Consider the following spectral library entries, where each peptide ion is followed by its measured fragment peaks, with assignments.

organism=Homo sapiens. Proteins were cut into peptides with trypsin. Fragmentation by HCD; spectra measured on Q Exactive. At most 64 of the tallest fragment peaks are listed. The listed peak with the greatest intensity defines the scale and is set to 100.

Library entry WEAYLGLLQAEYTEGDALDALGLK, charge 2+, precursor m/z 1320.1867
203.129 15
212.119 17
316.129 29 b(2)
317.220 20 y(3)
364.154 16
387.170 54 b(3)
501.352 32
505.209 12
518.298 11
522.241 18
534.266 13
550.233 20 b(4)
616.364 21 y(6)
618.298 17
619.326 11
647.345 13
663.310 11 b(5)
670.358 12
720.340 24 b(6)
728.340 14
788.399 16
800.493 32 y(8)
805.420 19 a(7)
815.410 13 b(7)-H2O
833.423 38 b(7)
915.491 11
933.466 11
946.496 20 b(8)
972.557 38
973.515 12
1033.485 11
1074.540 17
1101.604 35
1102.573 12
1190.562 11
1202.627 50 y(12)
1203.614 21
1302.638 12
1365.700 59 y(13)
1366.737 31
1476.697 16 y(14)-H2O
1494.704 68 y(14)
1522.802 12
1528.694 15
1530.689 12
1547.764 13 y(15)-H2O
1555.901 11
1565.744 100 y(15)
1675.818 14 y(16)-H2O
1676.771 51 y(16)-NH3
1693.788 64
1718.946 14
1777.835 14
1805.994 12
1806.877 80 y(17)
1807.923 56
1877.100 12
1919.915 14
1920.990 12
1965.870 13
1976.922 57
1978.195 37
2090.016 21
2091.183 13
Estimated probability: 0.99

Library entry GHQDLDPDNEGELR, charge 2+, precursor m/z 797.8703
110.072 20 immonium H
129.104 20
130.066 9
136.077 7
147.113 6
159.093 6
167.094 18 a(2)
175.121 20 y(1)
178.063 15
195.090 81 b(2)
216.101 6
274.111 7
288.208 10 y(2)
323.150 19 b(3)
438.177 16 b(4)
472.211 6 internal-QDLD
474.269 8 y(4)
523.261 6
551.268 12 b(5)
561.266 8
629.276 7
631.254 9
649.275 8 b(6)-NH3
666.294 32 b(6)
689.322 6
717.354 18 y(6)
725.320 6
733.350 6
748.357 6
756.671 6
760.355 7 y(13)-H2O^2+
762.342 17
762.675 24
763.008 11
763.332 10 b(7)
765.379 8
769.361 9 y(13)^2+
770.351 8
780.358 21
780.842 11
785.328 7
788.381 8
788.877 9 prec-H2O^2+
789.373 18
789.853 10
810.371 7
826.364 6
874.372 6
889.406 7
890.423 11
891.398 6
898.455 7
929.445 100 y(8)
1005.446 7
1029.478 8
1044.469 22 y(9)
1144.497 7
1157.543 12 y(10)
1191.504 6
1256.526 7
1272.593 20 y(11)
1273.569 10
1383.600 13 y(12)-NH3
1400.626 20 y(12)
Estimated probability: 0.99